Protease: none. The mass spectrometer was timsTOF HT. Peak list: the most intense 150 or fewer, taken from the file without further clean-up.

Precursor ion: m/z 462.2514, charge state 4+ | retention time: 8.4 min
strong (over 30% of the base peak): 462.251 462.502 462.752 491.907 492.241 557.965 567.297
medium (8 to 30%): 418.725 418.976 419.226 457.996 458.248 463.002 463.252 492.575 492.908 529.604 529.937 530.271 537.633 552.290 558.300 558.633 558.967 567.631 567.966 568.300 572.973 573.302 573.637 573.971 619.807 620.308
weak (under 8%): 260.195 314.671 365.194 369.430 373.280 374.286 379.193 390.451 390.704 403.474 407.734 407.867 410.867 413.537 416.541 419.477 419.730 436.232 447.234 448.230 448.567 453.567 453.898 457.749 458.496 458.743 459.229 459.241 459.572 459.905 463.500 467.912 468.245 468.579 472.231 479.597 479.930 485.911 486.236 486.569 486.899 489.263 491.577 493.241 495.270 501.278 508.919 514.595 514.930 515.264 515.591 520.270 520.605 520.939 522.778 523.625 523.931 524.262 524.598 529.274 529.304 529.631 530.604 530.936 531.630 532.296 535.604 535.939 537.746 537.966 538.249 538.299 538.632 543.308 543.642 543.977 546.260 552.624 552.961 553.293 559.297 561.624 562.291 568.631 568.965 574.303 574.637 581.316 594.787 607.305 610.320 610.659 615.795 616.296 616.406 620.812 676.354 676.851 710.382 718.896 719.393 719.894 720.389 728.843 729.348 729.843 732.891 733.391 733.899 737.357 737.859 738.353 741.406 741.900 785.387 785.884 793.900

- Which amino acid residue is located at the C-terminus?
  K = lysine.

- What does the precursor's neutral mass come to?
  The calculation (m/z − 1.00728) × 4 returns 1844.976 Da.

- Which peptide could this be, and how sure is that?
  SMPRREGMERKDLLK [almost certain]

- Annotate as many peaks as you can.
  462.25 = p^4, 491.91 = b12^3, 462.50 = p^4 13C, 462.75 = p^4 13C2, 492.24 = b12^3 13C, 567.30 = b14^3, 463.00 = p^4 13C3, 492.58 = b12^3 13C2, 529.60 = b13^3, 567.63 = b14^3 13C, 567.97 = b14^3 13C2, 529.94 = b13^3 13C, 492.91 = b12^3 13C3, 568.30 = b14^3 13C3, 458.25 = p-17^4 13C, 458.00 = p-17^4, 530.27 = b13^3 13C2, 529.27 = int. ERKD, 728.84 = b12-17^2, 457.75 = p-18^4, 453.57 = b11^3, 543.64 = y13^3 13C, 458.50 = p-17^4 13C2, 530.60 = b13^3 13C3, 543.31 = y13^3, 379.19 = b6^2, 373.28 = y3, 543.98 = y13^3 13C2, 615.80 = b10^2, 729.35 = b12-17^2 13C, 785.88 = b13-17^2 13C, 453.90 = b11^3 13C, 737.36 = b12^2, 538.25 = b9^2 13C, 458.74 = p-17^4 13C3, 737.86 = b12^2 13C, 537.75 = b9^2, 793.90 = b13^2, 410.87 = b10^3, 729.84 = b12-17^2 13C2, 616.30 = b10^2 13C, 616.41 = y5, 314.67 = b5^2, 407.73 = y13^4, 785.39 = b13-17^2, 472.23 = b4, 260.20 = y2, 610.32 = b5-18, 374.29 = y3 13C